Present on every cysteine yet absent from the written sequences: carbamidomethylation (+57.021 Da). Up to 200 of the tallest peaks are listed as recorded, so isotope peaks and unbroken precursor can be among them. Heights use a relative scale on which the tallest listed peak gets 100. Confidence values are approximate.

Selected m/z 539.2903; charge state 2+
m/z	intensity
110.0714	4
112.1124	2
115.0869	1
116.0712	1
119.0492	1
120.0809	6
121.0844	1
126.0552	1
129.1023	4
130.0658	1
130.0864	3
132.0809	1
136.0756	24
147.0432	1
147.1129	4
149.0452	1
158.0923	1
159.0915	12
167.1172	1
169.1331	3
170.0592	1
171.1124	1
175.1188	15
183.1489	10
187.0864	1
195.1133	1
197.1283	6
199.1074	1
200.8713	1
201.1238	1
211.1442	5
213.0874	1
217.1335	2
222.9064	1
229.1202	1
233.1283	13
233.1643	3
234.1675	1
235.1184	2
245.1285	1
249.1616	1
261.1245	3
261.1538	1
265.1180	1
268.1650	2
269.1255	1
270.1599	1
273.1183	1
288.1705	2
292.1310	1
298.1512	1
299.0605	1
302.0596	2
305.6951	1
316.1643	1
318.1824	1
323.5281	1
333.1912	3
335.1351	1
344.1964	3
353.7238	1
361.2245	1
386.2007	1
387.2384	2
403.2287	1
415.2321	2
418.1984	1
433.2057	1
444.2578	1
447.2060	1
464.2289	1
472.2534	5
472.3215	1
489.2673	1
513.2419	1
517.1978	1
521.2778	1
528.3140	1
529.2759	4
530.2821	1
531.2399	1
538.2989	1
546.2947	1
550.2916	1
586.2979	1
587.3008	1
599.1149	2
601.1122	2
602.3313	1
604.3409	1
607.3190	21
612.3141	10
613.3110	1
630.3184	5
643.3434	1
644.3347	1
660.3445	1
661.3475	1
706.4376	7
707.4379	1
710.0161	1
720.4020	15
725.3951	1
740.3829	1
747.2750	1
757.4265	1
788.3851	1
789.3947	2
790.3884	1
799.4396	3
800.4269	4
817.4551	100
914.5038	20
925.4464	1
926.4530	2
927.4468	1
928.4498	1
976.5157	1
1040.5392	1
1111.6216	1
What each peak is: y(1)+ +R 175.1188, y(3)+ +LD 403.2287, y(4)+ +F 550.2916, y(5)+ +G 607.3190, y(6)+ +L 720.4020, y(7)+ +P 817.4551, y(8)+ +P 914.5038, b(2)+ +YP 261.1245, y(1)-NH3+ 158.0923, y(2)-NH3+ 273.1183, y(3)-NH3+ 386.2007, y(7)-H2O+ 799.4396, y(7)-NH3+ 800.4269, a(2)+ 233.1283, int(PP-CO) 167.1172, int(LG) 171.1124, int(PL-CO) 183.1489, int(PP) 195.1133, int(LD-CO) 201.1238, int(PL) 211.1442, int(LD) 229.1202, int(PLG) 268.1650, int(LGF) 318.1824, int(PLGF) 415.2321, int(GFLD) 433.2057, int(PLGFL) 528.3140, int(PLGFLD) 643.3434, immonium F 120.0809, immonium Y 136.0756, immonium F iso1 121.0844
Peptide call: YPPLGFLDR - near certain, 99%
PTMs: none
Formula: C52H76N12O13
Calculated monoisotopic mass: 1076.5655 Da
Share of listed intensity explained: 65%
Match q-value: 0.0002
Stretches of unproven order: L7-D8

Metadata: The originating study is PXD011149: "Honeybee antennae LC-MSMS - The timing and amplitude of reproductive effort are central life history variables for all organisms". Source organism: Apis mellifera. The digestion used trypsin. Spectra from Q Exactive.